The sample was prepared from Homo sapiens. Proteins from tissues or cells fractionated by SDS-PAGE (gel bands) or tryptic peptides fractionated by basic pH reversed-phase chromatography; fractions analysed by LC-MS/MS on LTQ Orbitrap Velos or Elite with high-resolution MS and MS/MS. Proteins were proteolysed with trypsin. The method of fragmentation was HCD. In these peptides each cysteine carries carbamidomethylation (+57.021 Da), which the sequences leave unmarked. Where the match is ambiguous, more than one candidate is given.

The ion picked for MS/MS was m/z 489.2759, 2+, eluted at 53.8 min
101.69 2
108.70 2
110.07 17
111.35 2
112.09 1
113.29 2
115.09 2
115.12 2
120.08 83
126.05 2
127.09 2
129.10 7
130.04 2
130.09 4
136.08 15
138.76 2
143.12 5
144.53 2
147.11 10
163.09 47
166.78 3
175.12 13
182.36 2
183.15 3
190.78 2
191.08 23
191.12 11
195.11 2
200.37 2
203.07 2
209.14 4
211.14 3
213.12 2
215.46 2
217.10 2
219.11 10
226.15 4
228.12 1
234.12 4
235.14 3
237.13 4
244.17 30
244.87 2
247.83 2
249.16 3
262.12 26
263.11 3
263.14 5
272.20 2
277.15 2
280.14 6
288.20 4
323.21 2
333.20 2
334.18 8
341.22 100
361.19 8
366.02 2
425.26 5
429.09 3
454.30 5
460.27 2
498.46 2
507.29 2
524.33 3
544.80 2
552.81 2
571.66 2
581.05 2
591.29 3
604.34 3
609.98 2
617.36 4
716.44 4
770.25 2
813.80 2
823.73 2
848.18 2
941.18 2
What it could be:
#1 [Carbamyl]-FAVYLPPK | confident
Molecular formula: C49H72N10O11; Explained intensity: 72%; Bond coverage: 7 of 7; Organism: Homo sapiens; Precursor neutral mass: 976.537 Da; Stretches of unproven order: none
Fragment annotation: 120.08: F immonium; 129.10: y1-18; 130.09: y1-17; 136.08: Y immonium; 147.11: y1; 163.09: a1; 183.15: internal LP-28; 191.08: b1; 195.11: internal PP; 211.14: internal LP; 226.15: y2-18; 234.12: a2; 235.14: internal VY-28; 244.17: y2; 249.16: internal YL-28; 262.12: b2; 263.14: internal VY; 277.15: internal YL; 323.21: y3-18; 333.20: a3; 334.18: internal AVY; 341.22: y3; 361.19: b3; 454.30: y4; 617.36: y5; 716.44: y6